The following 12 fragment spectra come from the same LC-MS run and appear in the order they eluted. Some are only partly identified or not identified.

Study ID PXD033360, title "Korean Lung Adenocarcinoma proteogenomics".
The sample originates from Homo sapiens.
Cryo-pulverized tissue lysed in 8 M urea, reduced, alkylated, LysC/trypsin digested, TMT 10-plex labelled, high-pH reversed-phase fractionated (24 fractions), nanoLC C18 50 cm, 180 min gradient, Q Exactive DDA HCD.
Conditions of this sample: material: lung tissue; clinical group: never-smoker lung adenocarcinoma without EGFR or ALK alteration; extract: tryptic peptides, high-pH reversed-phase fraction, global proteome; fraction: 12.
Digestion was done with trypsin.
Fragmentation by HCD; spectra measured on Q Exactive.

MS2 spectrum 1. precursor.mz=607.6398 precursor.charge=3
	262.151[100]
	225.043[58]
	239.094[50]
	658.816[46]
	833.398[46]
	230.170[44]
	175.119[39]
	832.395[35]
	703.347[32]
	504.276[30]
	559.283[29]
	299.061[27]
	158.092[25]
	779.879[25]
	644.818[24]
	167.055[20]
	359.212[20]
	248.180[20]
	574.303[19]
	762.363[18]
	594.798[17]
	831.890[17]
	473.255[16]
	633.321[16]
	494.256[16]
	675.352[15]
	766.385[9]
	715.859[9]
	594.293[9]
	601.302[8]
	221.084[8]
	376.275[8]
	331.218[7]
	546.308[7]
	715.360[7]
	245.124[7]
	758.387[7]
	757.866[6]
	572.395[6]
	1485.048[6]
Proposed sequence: [+229.1629]-ENTEQRAEEIESR with an M+1 precursor
How sure: very high
Matched peaks:
175.119 y(1) +R
262.151 y(2) +S
504.276 y(4) +IE
633.321 y(5) +E
762.363 y(6) +E
833.398 y(7) +A
559.283 y(9)^2+ +QR
359.212 b(1) +[+229.1629]-E
473.255 b(2) +N
574.303 b(3) +T
703.347 b(4) +E
494.256 b(6)^2+ +QR
594.293 b(8)^2+ +AE
658.816 b(9)^2+ +E
715.360 b(10)^2+ +I
779.879 b(11)^2+ +E
158.092 y(1)-NH3
245.124 y(2)-NH3
331.218 a(1)
546.308 a(3)
675.352 a(4)
601.302 precursor-H2O^3+
230.170 intact tag
594.798 b(8)^2+ isotope
715.859 b(10)^2+ isotope

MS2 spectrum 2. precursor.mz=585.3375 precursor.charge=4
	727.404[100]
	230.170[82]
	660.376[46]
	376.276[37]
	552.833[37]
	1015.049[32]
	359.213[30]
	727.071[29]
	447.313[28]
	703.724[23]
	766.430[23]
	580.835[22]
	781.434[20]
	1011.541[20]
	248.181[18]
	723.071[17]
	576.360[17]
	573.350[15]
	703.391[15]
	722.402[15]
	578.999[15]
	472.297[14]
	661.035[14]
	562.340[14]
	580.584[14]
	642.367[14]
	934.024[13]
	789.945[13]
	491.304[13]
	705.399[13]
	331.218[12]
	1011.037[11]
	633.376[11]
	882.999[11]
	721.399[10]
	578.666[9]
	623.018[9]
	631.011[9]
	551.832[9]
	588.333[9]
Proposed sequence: [+229.1629]-EITSVGSSK[+229.1629]REEEAK[+229.1629] with an M+1 precursor
How sure: very high
Matched peaks:
376.276 y(1) +K[+229.1629]
447.313 y(2) +A
576.360 y(3) +E
705.399 y(4) +E
789.945 y(10)^2+
882.999 y(12)^2+ +SV
359.213 b(1) +[+229.1629]-E
472.297 b(2) +I
573.350 b(3) +T
660.376 b(4) +S
631.011 b(13)^3+
781.434 y(10)-NH3^2+
642.367 b(4)-H2O
331.218 a(1)
580.584 precursor-H2O^4+
580.835 precursor-NH3^4+
230.170 intact tag

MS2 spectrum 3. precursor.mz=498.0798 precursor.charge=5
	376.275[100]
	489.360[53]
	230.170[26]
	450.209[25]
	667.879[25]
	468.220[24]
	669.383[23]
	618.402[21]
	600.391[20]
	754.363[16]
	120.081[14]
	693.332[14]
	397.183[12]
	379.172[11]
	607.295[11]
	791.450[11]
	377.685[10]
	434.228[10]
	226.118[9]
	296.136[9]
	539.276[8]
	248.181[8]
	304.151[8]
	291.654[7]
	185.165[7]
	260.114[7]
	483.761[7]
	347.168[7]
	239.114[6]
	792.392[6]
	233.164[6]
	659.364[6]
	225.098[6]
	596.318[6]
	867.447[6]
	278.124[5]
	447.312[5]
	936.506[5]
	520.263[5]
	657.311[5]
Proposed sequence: ASHTAPQVLFSHREPPLELK[+229.1629]
How sure: high
Matched peaks:
376.275 y(1) +K[+229.1629]
489.360 y(2) +L
618.402 y(3) +E
791.450 y(11)^2+
296.136 b(3) +ASH
397.183 b(4) +T
468.220 b(5) +A
693.332 b(7) +PQ
347.168 b(7)^2+
792.392 b(8) +V
600.391 y(3)-H2O
278.124 b(3)-H2O
379.172 b(4)-H2O
450.209 b(5)-H2O
225.098 internal SH
226.118 internal PQ
239.114 internal HT
520.263 internal HREP
120.081 Imm-F
230.170 intact tag

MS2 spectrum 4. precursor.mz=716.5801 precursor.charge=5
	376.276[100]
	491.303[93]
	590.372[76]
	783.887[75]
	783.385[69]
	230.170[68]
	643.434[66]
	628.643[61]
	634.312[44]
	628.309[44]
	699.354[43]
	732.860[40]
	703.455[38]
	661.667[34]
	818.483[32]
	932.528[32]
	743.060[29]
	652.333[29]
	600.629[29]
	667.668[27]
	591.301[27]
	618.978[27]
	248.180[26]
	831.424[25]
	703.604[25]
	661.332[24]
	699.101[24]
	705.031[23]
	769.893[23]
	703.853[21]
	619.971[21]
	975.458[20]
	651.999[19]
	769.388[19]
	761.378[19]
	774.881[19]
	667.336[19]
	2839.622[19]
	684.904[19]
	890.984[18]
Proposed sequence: [+229.1629]-LQESPEDM[+15.9949]PAGQTPHTVILFAHNDLVDK[+229.1629] with an M+2 precursor
How sure: low
Matched peaks:
376.276 y(1) +K[+229.1629]
491.303 y(2) +D
590.372 y(3) +V
703.455 y(4) +L
818.483 y(5) +D
932.528 y(6) +N
230.170 intact tag

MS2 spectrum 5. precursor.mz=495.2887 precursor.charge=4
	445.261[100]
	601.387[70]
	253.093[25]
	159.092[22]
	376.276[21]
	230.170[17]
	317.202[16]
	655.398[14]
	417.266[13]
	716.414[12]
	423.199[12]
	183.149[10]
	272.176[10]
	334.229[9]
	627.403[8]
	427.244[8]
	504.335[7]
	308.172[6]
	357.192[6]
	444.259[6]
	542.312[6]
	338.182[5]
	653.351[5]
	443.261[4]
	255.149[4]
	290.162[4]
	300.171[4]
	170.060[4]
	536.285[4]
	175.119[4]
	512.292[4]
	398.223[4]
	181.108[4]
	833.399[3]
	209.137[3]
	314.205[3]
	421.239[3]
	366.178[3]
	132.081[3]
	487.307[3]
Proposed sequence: [+229.1629]-SQPIWIGLHDPQK[+229.1629] with an M+1 precursor
How sure: very high
Matched peaks:
376.276 y(1) +K[+229.1629]
504.335 y(2) +Q
601.387 y(3) +P
716.414 y(4) +D
427.244 y(5)^2+ +H
512.292 y(7)^2+ +GL
317.202 b(1) +[+229.1629]-S
445.261 b(2) +Q
542.312 b(3) +P
655.398 b(4) +I
487.307 y(2)-NH3
417.266 a(2)
627.403 a(4)
253.093 internal HD
272.176 internal IW-CO
300.171 internal IW
308.172 internal GLH
357.192 internal WIG
366.178 internal LHD
423.199 internal GLHD
159.092 Imm-W
230.170 intact tag

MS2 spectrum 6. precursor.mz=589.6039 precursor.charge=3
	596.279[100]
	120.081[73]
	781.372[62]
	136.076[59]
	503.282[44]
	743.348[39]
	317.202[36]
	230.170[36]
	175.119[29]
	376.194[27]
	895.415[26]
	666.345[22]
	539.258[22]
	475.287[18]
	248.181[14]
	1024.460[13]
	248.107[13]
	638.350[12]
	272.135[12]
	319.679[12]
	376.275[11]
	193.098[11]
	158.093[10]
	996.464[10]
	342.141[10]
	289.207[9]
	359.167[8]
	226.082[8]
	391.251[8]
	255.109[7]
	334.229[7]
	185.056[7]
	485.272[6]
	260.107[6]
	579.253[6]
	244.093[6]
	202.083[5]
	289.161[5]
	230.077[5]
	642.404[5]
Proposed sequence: [+229.1629]-SWYDNEFGYSNR
How sure: very high
Matched peaks:
175.119 y(1) +R
289.161 y(2) +N
376.194 y(3) +S
539.258 y(4) +Y
596.279 y(5) +G
743.348 y(6) +F
317.202 b(1) +[+229.1629]-S
503.282 b(2) +W
666.345 b(3) +Y
781.372 b(4) +D
895.415 b(5) +N
1024.460 b(6) +E
158.093 y(1)-NH3
272.135 y(2)-NH3
359.167 y(3)-NH3
579.253 y(5)-NH3
485.272 b(2)-H2O
289.207 a(1)
475.287 a(2)
638.350 a(3)
996.464 a(6)
202.083 internal SN
226.082 internal NE-H2O
230.077 internal DN
244.093 internal NE
120.081 Imm-F
136.076 Imm-Y
230.170 intact tag

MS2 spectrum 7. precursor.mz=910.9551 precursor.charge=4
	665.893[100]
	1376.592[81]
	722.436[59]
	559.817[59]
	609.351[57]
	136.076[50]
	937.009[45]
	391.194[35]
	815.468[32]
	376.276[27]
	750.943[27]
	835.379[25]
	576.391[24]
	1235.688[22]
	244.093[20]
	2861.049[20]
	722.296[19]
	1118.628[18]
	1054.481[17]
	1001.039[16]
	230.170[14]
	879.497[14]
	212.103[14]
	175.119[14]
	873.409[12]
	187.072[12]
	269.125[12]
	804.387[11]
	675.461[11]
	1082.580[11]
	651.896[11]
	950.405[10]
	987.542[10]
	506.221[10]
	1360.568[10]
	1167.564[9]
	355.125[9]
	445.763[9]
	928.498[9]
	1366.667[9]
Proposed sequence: [+229.1629]-NGRHPVIDVLLGEQDQYVPNNTDLSEDSER with an M+2 precursor
How sure: very high
Matched peaks:
175.119 y(1) +R
391.194 y(3) +SE
506.221 y(4) +D
722.296 y(6) +SE
835.379 y(7) +L
950.405 y(8) +D
1376.592 y(12)
445.763 b(6)^2+
1118.628 b(8) +ID
559.817 b(8)^2+
609.351 b(9)^2+ +V
665.893 b(10)^2+ +L
722.436 b(11)^2+ +L
750.943 b(12)^2+ +G
815.468 b(13)^2+ +E
879.497 b(14)^2+ +Q
937.009 b(15)^2+ +D
1001.039 b(16)^2+ +Q
1082.580 b(17)^2+ +Y
928.498 b(15)-NH3^2+
187.072 internal GE
212.103 internal PN
244.093 internal QD
136.076 Imm-Y
230.170 intact tag

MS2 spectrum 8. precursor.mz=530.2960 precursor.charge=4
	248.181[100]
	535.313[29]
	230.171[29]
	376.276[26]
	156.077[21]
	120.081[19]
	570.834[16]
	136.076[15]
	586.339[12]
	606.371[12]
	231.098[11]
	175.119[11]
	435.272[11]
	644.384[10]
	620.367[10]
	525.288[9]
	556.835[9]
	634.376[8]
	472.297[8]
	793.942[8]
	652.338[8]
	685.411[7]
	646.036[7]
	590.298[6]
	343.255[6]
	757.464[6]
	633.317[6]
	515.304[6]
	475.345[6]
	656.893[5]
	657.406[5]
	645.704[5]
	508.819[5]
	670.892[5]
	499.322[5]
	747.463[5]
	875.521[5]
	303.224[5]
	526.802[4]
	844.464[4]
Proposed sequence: [+229.1629]-LNQQAHQLAFDSVFLR with an M+2 precursor
How sure: very low
Matched peaks:
175.119 y(1) +R
435.272 y(3) +FL
343.255 b(1) +[+229.1629]-L
525.288 b(7)^2+
120.081 Imm-F
230.171 intact tag

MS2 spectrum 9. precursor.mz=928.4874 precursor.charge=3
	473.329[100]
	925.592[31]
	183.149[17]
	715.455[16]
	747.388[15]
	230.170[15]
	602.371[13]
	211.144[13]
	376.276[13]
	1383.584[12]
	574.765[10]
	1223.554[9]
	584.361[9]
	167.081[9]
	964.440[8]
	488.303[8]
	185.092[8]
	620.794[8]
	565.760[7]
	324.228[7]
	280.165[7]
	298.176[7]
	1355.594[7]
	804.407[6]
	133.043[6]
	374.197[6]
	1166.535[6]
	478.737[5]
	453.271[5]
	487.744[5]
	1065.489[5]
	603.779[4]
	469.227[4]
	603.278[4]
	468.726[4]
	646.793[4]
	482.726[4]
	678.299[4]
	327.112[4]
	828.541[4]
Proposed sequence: [+229.1629]-TGM[+15.9949]FEGC[+57.0215]TTGC[+57.0215]PSLLPILEPK[+229.1629] with an M+1 precursor
How sure: moderate
Alternatives: [+229.1629]-TGMFEGC[+57.0215]TTGC[+57.0215]P[+15.9949]SLLPILEPK[+229.1629] with an M+1 precursor, very low
Matched peaks, taking the likeliest candidate:
376.276 y(1) +K[+229.1629]
473.329 y(2) +P
602.371 y(3) +E
715.455 y(4) +L
828.541 y(5) +I
925.592 y(6) +P
584.361 y(3)-H2O
747.388 b(5)-CH4SO
804.407 b(6)-CH4SO
964.440 b(7)-CH4SO
1065.489 b(8)-CH4SO
1166.535 b(9)-CH4SO
1223.554 b(10)-CH4SO
1383.584 b(11)-CH4SO
167.081 internal PS-H2O
183.149 internal LP-CO
185.092 internal PS
211.144 internal LP
280.165 internal PSL-H2O
298.176 internal PSL
324.228 internal LLP
453.271 internal PILE
133.043 Imm-C(cam)
230.170 intact tag

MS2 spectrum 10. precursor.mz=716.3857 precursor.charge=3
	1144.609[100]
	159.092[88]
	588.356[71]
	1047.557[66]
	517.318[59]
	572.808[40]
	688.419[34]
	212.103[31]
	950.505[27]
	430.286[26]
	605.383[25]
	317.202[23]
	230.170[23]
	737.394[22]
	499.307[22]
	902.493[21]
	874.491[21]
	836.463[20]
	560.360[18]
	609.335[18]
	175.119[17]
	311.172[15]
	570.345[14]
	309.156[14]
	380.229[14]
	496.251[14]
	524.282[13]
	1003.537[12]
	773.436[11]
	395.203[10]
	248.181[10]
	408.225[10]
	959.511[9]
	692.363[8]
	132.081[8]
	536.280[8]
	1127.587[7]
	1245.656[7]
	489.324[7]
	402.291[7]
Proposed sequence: [+229.1629]-SLSAQWTPPNVQLTGYR
How sure: very high
Matched peaks:
175.119 y(1) +R
395.203 y(3) +GY
496.251 y(4) +T
609.335 y(5) +L
737.394 y(6) +Q
836.463 y(7) +V
950.505 y(8) +N
1047.557 y(9) +P
524.282 y(9)^2+
1144.609 y(10) +P
572.808 y(10)^2+
1245.656 y(11) +T
317.202 b(1) +[+229.1629]-S
430.286 b(2) +L
517.318 b(3) +S
588.356 b(4) +A
902.493 b(6) +QW
1003.537 b(7) +T
1127.587 y(10)-NH3
499.307 b(3)-H2O
570.345 b(4)-H2O
402.291 a(2)
489.324 a(3)
560.360 a(4)
212.103 internal PN
309.156 internal PPN
311.172 internal PNV
408.225 internal PPNV
536.280 internal PPNVQ
159.092 Imm-W
230.170 intact tag

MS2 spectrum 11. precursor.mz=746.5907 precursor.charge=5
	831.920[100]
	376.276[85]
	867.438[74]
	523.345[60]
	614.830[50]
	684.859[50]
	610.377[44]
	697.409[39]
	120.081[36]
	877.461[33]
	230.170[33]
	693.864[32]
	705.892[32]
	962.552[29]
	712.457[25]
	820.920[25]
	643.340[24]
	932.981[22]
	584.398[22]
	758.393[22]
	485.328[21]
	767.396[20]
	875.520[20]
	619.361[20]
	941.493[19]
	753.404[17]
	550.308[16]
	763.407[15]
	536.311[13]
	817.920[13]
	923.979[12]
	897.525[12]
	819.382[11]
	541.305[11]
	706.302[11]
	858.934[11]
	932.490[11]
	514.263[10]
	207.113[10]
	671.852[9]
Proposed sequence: [+229.1629]-VGVVQYSHEGTFEAIQLDDERIDSLSSFK[+229.1629] with an M+1 precursor
How sure: very high
Matched peaks:
376.276 y(1) +K[+229.1629]
523.345 y(2) +F
610.377 y(3) +S
697.409 y(4) +S
897.525 y(6) +SL
705.892 y(10)^2+
763.407 y(11)^2+ +D
820.920 y(12)^2+ +D
877.461 y(13)^2+ +L
941.493 y(14)^2+ +Q
485.328 b(3) +[+229.1629]-VGV
584.398 b(4) +V
712.457 b(5) +Q
875.520 b(6) +Y
962.552 b(7) +S
550.308 b(8)^2+ +H
614.830 b(9)^2+ +E
643.340 b(10)^2+ +G
693.864 b(11)^2+ +T
767.396 b(12)^2+ +F
831.920 b(13)^2+ +E
867.438 b(14)^2+ +A
923.979 b(15)^2+ +I
932.490 y(14)-H2O^2+
932.981 y(14)-NH3^2+
541.305 b(8)-H2O^2+
684.859 b(11)-H2O^2+
758.393 b(12)-H2O^2+
858.934 b(14)-NH3^2+
514.263 internal DERI
120.081 Imm-F
230.170 intact tag

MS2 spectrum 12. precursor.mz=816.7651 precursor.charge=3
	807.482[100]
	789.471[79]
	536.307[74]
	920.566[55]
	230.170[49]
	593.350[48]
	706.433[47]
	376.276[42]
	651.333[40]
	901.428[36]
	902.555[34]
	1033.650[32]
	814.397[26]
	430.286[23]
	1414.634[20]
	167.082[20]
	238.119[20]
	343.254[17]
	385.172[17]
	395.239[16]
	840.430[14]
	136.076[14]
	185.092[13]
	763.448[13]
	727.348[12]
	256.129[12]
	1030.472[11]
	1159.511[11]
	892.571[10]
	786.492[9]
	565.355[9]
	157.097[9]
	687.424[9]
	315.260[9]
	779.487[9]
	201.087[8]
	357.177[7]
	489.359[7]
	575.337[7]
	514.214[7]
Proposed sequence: [+229.1629]-ISYLTLLPSAEESYDC[+57.0215]K[+229.1629] with an M+1 precursor
How sure: very high
Matched peaks:
376.276 y(1) +K[+229.1629]
536.307 y(2) +C[+57.0215]
651.333 y(3) +D
814.397 y(4) +Y
901.428 y(5) +S
1030.472 y(6) +E
1159.511 y(7) +E
1414.634 y(10) +PSA
343.254 b(1) +[+229.1629]-I
430.286 b(2) +S
593.350 b(3) +Y
706.433 b(4) +L
807.482 b(5) +T
920.566 b(6) +L
1033.650 b(7) +L
575.337 b(3)-H2O
789.471 b(5)-H2O
902.555 b(6)-H2O
315.260 a(1)
565.355 a(3)
779.487 a(5)
892.571 a(6)
157.097 internal PS-CO
167.082 internal PS-H2O
185.092 internal PS
201.087 internal AE
238.119 internal PSA-H2O
256.129 internal PSA
385.172 internal PSAE
514.214 internal PSAEE
136.076 Imm-Y
230.170 intact tag